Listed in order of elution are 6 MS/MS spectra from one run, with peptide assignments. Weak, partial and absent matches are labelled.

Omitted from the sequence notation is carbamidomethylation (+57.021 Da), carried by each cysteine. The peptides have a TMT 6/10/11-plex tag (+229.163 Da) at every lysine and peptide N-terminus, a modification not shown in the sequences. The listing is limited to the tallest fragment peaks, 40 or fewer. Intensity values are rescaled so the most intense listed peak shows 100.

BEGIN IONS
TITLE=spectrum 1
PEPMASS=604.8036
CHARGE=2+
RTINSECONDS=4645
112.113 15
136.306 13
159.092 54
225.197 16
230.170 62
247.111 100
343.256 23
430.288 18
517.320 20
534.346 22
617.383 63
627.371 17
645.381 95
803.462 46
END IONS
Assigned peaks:
247.111	y2+ +PM
343.256	b1+ +I
430.288	b2+ +S
517.320	b3+ +S
645.381	b4+ +Q
627.371	b4-H2O+
617.383	a4+
159.092	imm W
230.170	whole tag
Leading candidate: ISSQWMPM, secure
Intensity explained: 80% | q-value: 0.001

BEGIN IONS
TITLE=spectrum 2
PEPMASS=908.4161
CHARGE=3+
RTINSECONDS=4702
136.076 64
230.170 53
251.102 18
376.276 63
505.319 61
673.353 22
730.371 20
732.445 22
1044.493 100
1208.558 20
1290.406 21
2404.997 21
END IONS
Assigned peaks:
376.276	y1+ +K
505.319	y2+ +E
732.445	y4+ +NI
673.353	b3+ +WEQ
730.371	b4+ +G
1044.493	b7+ +QAD
136.076	imm Y
230.170	whole tag
Leading candidate: WEQGQADYMGMDSFDNIEK as its M+1 isotope, probable
Intensity explained: 84% | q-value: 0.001

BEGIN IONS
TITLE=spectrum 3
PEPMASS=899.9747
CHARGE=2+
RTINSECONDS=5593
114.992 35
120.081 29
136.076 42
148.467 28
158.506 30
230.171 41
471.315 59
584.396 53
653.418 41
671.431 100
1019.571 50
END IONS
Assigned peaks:
471.315	b2+ +QI
584.396	b3+ +L
671.431	b4+ +S
1019.571	b8+
653.418	b4-H2O+
120.081	imm F
136.076	imm Y
230.171	whole tag
Leading candidate: QILSFGSGYGGNSLLG, probable
Intensity explained: 82% | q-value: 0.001

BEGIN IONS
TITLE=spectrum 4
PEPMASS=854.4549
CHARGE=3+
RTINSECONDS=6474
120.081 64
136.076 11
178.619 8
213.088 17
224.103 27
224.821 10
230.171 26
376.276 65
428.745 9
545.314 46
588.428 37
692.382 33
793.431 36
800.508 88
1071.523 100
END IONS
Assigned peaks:
376.276	y1+ +K
588.428	y3+ +LV
800.508	y5+ +PD
545.314	b3+ +SLD
692.382	b4+ +F
793.431	b5+ +T
1071.523	b7+ +YD
213.088	int. DP
120.081	imm F
136.076	imm Y
230.171	whole tag
Leading candidate: SLDFTYDPSGFSTLPDLVK as its M+1 isotope, probable
Intensity explained: 91% | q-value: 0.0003

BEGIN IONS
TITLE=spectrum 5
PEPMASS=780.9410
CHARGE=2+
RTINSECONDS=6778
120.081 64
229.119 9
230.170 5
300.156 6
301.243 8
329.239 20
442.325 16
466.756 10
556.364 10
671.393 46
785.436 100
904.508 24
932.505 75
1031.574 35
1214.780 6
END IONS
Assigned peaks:
329.239	b1+ +V
442.325	b2+ +I
556.364	b3+ +N
671.393	b4+ +D
785.436	b5+ +N
932.505	b6+ +F
1031.574	b7+ +V
300.156	y3-H2O+
301.243	a1+
904.508	a6+
229.119	int. VE
120.081	imm F
230.170	whole tag
Leading candidate: VINDNFVIVEGL, secure
Intensity explained: 96% | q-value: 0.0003

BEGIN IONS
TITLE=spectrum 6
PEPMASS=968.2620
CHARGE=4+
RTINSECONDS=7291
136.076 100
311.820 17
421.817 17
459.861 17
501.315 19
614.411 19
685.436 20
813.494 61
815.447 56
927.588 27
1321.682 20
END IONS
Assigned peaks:
501.315	y4+
685.436	y6+ +AI
813.494	y7+ +Q
815.447	b5+
136.076	imm Y
Leading candidate: SQIQEYIDYN[+0.9840]GGPGVQHIALNTSNIIQAIVNLR as its M+1 isotope, uncertain; SQIQEYIDYNGGPGVQHIALN[+0.9840]TSNIIQAIVNLR as its M+1 isotope, outside chance; SQIQEYIDYNGGPGVQHIALNTSN[+0.9840]IIQAIVNLR as its M+1 isotope, outside chance

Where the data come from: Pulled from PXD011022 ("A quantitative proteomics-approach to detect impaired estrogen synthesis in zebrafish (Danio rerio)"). The biological source of the sample is Danio rerio. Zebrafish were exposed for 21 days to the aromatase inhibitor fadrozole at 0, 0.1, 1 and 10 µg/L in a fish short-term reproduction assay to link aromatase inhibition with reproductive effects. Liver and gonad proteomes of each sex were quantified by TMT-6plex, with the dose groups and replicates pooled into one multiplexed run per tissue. Protein digestion was performed with trypsin. Instrument for these spectra: Q Exactive.